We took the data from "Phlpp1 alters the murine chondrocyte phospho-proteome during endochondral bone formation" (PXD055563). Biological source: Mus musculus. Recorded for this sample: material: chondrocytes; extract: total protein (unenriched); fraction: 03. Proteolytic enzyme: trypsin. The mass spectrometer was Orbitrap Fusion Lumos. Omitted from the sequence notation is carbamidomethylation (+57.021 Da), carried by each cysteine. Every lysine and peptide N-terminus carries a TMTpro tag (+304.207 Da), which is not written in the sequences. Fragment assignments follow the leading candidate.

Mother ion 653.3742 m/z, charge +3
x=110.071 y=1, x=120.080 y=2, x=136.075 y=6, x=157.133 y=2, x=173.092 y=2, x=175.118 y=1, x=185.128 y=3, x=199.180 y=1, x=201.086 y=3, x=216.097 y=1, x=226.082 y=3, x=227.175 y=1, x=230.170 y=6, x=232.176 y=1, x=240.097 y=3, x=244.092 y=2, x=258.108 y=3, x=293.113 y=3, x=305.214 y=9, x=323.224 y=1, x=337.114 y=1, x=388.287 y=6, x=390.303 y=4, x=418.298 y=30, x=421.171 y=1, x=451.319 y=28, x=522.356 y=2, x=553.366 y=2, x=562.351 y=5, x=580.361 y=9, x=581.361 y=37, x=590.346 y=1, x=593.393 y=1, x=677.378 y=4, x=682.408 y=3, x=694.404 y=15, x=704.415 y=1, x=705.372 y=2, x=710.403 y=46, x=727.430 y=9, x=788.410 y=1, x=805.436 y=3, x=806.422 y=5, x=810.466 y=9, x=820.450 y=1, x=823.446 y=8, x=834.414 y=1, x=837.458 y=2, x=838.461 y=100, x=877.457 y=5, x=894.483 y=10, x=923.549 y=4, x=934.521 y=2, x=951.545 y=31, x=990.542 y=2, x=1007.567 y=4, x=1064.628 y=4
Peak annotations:
* 136.08 = immonium Y
* 157.13 = internal LA-CO
* 173.09 = internal AE-CO
* 185.13 = internal LA
* 199.18 = internal IL-CO
* 201.09 = internal AE
* 216.10 = internal EN-CO
* 226.08 = internal EN-H2O
* 227.18 = internal IL
* 240.10 = internal EQ-H2O
* 244.09 = internal EN
* 258.11 = internal EQ
* 293.11 = internal YE
* 305.21 = tag ion
* 390.30 = a1
* 418.30 = b1
* 421.17 = internal YEQ
* 451.32 = y1
* 553.37 = a2
* 562.35 = y2-H2O
* 580.36 = y2
* 581.36 = b2
* 677.38 = y3-NH3
* 682.41 = a3
* 694.40 = y3
* 710.40 = b3
* 805.44 = y4-H2O
* 806.42 = y4-NH3
* 810.47 = a4
* 820.45 = b4-H2O
* 823.45 = y4
* 838.46 = b4
* 877.46 = y5-NH3
* 894.48 = y5
* 923.55 = a5
* 934.52 = b5-NH3
* 951.55 = b5
* 990.54 = y6-NH3
* 1007.57 = y6
* 1064.63 = b6
Putative peptide: LYEQILAENEK
Reliability: high
PTMs: only the fixed ones
Monoisotopic mass: 1957.1017 Da
Mass error: -0.5 ppm
Intensity explained: 91%
Backbone bonds with an ion: 10 of 10
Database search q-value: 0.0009
Taxon: Mus musculus
Measured neutral mass: 1957.101 Da
Stretches of unproven order: none